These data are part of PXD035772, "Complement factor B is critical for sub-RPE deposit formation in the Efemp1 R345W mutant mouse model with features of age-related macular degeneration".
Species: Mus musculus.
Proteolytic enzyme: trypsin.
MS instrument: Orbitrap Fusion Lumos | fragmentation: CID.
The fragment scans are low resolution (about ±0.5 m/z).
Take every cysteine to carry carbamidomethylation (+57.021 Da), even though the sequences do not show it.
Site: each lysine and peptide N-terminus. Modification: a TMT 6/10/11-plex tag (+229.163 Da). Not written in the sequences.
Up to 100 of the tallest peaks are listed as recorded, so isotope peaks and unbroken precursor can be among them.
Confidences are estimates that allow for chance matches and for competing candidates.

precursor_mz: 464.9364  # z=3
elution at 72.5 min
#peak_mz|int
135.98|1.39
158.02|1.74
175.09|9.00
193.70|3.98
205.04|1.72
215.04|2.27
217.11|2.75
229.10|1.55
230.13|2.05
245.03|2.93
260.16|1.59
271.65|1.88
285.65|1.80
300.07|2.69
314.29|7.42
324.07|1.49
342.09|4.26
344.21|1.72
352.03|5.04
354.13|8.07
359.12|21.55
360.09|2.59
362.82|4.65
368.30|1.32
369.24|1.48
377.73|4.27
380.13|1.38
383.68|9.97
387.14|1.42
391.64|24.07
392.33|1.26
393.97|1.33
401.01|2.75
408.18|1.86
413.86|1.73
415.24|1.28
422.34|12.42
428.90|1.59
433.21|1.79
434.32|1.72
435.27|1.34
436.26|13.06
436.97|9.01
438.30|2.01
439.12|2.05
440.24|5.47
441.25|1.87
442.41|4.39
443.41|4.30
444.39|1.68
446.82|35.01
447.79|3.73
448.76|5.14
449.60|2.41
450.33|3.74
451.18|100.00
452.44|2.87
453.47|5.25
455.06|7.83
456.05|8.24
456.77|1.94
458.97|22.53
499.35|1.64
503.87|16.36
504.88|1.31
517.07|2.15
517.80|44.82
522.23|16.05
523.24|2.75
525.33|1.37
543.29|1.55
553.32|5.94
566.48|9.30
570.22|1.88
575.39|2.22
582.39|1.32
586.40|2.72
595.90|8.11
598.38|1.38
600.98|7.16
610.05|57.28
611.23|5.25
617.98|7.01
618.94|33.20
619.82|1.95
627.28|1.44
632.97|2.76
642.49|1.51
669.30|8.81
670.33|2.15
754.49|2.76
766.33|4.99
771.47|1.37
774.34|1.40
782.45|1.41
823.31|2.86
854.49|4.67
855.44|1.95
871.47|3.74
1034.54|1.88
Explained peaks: {"175.09": "y1 +R", "359.12": "y3 +PS", "522.23": "y4 +Y", "669.30": "y5 +F", "766.33": "y6 +P", "383.68": "y6(2+)", "823.31": "y7 +G", "193.70": "b1(2+) +R", "314.29": "b4(2+) +ALG", "362.82": "b5(2+) +P", "871.47": "b6 +F", "436.26": "b6(2+)", "517.80": "b7(2+) +Y", "566.48": "b8(2+) +P", "610.05": "b9(2+) +S", "440.24": "b2-NH3", "553.32": "b3-NH3", "354.13": "b5-H2O(2+) or b5-NH3(2+)", "458.97": "precursor-H2O(3+)", "360.09": "y3 isotope", "441.25": "b2-NH3 isotope", "523.24": "y4 isotope", "670.33": "y5 isotope"}
Best match: RALGPFYPSR
Posterior probability: 0.99
Chemical formula: C62[13C]4H102N17[15N]O15 | Calculated monoisotopic mass: 1391.7877 Da | Share of listed intensity explained: 39% | Bond coverage: 8 of 9 | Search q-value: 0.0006 | Protein match: Alpha-crystallin A chain (Cryaa, P24622) | Position in protein: 12-21 | Protein's organism: Mus musculus | Observed mass: 1391.787 Da | Residues the ladder does not order: A2-L3